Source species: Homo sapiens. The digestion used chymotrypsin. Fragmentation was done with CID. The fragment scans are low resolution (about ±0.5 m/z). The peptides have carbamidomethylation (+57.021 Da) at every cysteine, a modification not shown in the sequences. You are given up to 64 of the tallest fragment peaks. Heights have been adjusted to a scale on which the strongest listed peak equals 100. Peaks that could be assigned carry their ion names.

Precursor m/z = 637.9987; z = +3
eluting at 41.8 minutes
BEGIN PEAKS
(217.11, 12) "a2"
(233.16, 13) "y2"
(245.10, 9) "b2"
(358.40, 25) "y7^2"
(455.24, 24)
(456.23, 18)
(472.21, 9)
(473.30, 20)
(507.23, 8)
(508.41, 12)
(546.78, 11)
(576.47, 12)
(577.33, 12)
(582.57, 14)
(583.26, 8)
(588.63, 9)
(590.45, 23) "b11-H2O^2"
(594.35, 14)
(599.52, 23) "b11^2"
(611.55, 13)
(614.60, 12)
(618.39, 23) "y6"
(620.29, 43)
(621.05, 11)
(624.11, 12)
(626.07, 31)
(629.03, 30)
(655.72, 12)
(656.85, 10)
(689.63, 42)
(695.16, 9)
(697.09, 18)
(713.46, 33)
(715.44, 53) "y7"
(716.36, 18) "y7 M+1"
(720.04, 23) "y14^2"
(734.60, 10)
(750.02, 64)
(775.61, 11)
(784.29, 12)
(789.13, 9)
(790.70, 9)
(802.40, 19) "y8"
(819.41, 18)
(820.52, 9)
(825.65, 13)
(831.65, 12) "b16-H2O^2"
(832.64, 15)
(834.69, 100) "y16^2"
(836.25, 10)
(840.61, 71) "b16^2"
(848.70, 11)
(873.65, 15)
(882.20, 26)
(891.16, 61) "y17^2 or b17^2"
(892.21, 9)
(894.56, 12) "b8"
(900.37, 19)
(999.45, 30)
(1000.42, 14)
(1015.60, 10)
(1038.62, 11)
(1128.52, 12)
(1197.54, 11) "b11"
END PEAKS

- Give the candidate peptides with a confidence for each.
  {"MLTQPHSVSESPGKTVTI": "high, 99%"}